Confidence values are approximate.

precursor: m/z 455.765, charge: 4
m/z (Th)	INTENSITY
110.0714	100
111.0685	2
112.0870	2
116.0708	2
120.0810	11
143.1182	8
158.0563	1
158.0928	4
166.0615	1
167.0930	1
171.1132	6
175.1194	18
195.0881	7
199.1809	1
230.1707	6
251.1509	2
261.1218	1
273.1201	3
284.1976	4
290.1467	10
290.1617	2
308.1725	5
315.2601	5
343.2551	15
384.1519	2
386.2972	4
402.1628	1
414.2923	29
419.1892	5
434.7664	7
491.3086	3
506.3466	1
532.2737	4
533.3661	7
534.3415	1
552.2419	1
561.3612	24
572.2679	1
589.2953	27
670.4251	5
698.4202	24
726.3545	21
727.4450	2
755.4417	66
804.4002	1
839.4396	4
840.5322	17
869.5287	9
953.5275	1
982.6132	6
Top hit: (tmt)-LAFHGILLHGLEDR (prob. 99%)
Chemical formula: C81[13C]4H135N22[15N]O21 | Monoisotopic mass: 1819.0307 Da | Intensity explained: 90% | Cleavages seen: 13 of 13 | Source protein: Selenocysteine-specific elongation factor (EEFSEC, P57772) | Location: 444-457 | Neutral mass: 1819.031 Da
Marked peaks:
y1 175.1194
y2 290.1467
y3 419.1892
y4 532.2737
y5 589.2953
y6 726.3545
y7 839.4396
b1 343.2551
b2 414.2923
b3 561.3612
b4 698.4202
b5 755.4417
b6 2+ 434.7664
b7 2+ 491.3086
y1-NH3 158.0928
y2-NH3 273.1201
y3-NH3 402.1628
y5-NH3 572.2679
a1 315.2601
a2 386.2972
a3 533.3661
a4 670.4251
a5 727.4450
internal-GI-CO 143.1182
internal-HG-CO 167.0930
internal-GI 171.1132
internal-HG 195.0881
internal-LH 251.1509
internal-GIL 284.1976
internal-HGI 308.1725
imm H 110.0714
imm R-NH3 112.0870
imm F 120.0810
whole tag 230.1707

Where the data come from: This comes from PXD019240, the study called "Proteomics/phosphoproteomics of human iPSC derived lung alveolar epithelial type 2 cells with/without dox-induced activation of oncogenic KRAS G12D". The sample was prepared from Homo sapiens. The sample: strain: iPSC line with NKX2-1 GFP and SFTPC tdTomato reporters; material: iPSC-derived alveolar epithelial type 2 cells; genotype: doxycycline-inducible KRAS G12D in AAVS1; extract: whole proteome; tmt mix: doxycycline vs vehicle. Digestion of the proteins employed trypsin. Measurements were performed with Q Exactive HF-X as the instrument. These are deconvoluted peaks, so an ion of higher charge, the precursor included, can appear at its 1+ m/z.